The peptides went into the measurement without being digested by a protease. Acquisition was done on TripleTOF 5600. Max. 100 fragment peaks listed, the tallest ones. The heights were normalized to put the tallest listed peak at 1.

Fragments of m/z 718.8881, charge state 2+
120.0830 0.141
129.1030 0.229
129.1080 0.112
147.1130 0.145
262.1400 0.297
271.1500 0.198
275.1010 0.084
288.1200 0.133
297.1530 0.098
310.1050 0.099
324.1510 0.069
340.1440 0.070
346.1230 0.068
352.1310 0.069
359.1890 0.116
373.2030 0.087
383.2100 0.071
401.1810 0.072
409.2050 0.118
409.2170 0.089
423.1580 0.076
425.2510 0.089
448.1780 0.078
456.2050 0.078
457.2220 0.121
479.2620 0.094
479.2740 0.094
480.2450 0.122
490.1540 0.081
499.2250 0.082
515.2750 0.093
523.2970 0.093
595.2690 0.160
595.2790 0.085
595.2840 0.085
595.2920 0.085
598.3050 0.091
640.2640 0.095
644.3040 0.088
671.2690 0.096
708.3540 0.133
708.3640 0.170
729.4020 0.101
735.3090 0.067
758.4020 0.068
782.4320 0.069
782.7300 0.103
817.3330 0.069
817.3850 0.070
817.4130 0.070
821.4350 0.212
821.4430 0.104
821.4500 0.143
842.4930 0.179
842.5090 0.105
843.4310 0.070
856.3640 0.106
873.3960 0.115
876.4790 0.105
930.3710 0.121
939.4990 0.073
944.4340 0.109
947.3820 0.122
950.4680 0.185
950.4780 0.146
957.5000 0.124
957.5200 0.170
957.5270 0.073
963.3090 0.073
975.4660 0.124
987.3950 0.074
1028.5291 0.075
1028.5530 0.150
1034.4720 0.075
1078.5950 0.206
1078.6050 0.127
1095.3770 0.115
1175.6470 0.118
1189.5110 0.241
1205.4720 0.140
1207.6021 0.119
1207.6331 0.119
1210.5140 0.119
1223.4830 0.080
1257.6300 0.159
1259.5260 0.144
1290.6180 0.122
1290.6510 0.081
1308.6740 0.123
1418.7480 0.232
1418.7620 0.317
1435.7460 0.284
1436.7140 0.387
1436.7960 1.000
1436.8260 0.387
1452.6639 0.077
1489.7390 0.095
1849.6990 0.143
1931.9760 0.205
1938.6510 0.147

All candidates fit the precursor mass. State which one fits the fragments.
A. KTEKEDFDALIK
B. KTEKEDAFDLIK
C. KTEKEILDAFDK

The answer is C. Matched b and y ions: 8 for A, 8 for B and 19 for C.

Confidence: 99%
Peak assignments: imm(F) at 120.0830 | y1-H2O at 129.1030 | y1 at 147.1130 | y2 at 262.1400 | b3 at 359.1890 | y3 at 409.2050 | b8 2+ at 479.2620 | y4 at 480.2450 | y5 at 595.2690 | y6 at 708.3540 | b6 at 729.4020 | y7 at 821.4430 | b7 at 842.4930 | b8-H2O at 939.4990 | y8 at 950.4780 | b8 at 957.5270 | b9 at 1028.5530 | y9 at 1078.5950 | b10 at 1175.6470 | y10 at 1207.6331 | b11 at 1290.6510 | y11 at 1308.6740